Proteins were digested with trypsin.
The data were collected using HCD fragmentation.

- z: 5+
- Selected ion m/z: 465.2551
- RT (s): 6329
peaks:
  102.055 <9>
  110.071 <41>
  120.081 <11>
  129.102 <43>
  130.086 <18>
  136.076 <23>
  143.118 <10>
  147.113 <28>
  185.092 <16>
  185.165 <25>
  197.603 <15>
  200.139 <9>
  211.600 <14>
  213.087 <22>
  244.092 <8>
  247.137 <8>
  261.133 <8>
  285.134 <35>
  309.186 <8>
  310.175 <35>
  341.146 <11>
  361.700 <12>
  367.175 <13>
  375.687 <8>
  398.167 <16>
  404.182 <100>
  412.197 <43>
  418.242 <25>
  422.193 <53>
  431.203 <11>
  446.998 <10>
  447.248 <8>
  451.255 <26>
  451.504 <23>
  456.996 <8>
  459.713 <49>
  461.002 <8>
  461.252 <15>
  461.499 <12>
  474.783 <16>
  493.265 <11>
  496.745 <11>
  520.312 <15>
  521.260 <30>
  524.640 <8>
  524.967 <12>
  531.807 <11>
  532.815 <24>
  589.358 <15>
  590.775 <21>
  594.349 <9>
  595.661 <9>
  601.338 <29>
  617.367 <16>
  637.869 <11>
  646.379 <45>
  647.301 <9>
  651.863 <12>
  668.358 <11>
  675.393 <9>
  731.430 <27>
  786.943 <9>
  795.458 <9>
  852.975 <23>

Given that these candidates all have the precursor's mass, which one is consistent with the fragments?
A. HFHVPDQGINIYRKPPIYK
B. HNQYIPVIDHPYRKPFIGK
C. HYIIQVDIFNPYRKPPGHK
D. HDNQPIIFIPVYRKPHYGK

Option A. Matched b and y ions: 20 for A, 1 for B, 1 for C and 1 for D.

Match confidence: 0.99
Ions assigned:
147.113 → y1 +K
310.175 → y2 +Y
520.312 → y4 +PI
617.367 → y5 +P
309.186 → y5++
532.815 → y8++ +YRK
589.358 → y9++ +I
646.379 → y10++ +N
731.430 → y12++ +GI
795.458 → y13++ +Q
852.975 → y14++ +D
601.338 → y15+++ +P
285.134 → b2 +HF
422.193 → b3 +H
211.600 → b3++
521.260 → b4 +V
261.133 → b4++
367.175 → b6++ +PD
431.203 → b7++ +Q
459.713 → b8++ +G
129.102 → y1-H2O
130.086 → y1-NH3
637.869 → y10-NH3++
786.943 → y13-NH3++
404.182 → b3-H2O
493.265 → a4
185.092 → int PD-CO
213.087 → int PD
244.092 → int DQ
341.146 → int PDQ
398.167 → int PDQG
110.071 → immonium H
120.081 → immonium F
136.076 → immonium Y